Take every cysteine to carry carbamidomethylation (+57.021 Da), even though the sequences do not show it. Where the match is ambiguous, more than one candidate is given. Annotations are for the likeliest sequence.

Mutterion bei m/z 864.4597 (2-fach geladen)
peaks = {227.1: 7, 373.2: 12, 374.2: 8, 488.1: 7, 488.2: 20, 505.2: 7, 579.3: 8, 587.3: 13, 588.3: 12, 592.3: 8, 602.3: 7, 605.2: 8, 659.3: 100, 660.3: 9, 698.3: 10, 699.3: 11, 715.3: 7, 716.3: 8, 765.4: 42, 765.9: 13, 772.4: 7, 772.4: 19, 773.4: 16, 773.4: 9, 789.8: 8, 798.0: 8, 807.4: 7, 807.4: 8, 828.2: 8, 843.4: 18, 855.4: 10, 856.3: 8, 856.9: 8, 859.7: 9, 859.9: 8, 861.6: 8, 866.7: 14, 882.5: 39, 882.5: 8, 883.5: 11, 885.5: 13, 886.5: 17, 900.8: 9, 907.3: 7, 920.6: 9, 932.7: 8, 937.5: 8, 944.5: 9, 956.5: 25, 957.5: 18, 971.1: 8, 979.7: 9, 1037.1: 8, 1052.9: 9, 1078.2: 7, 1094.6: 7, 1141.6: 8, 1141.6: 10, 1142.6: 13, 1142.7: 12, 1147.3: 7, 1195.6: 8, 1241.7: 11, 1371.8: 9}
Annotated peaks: 373.2 is y3, 602.3 is y5, 659.3 is y6, 772.4 is y7, 885.5 is y8, 1141.6 is y10, 765.4 is y13^2, 488.2 is b4, 587.3 is b5, 715.3 is b6, 843.4 is b7, 956.5 is b8, 1241.7 is b11, 698.3 is b6-NH3, 855.4 is prec-H2O^2, 660.3 is y6 13C, 957.5 is b8 13C
Putative peptide: VVCEVQQLLGDNVVR
Reliability: 0.99
Mass error: +0.7 ppm | Cleavages seen: 10 of 14 | Protein match: ATP synthase subunit beta, chloroplastic (atpB, P31476)

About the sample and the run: Taxonomy: Euglena gracilis. Enzymatic digestion was performed using trypsin. Fragment tolerance: 0.5 m/z.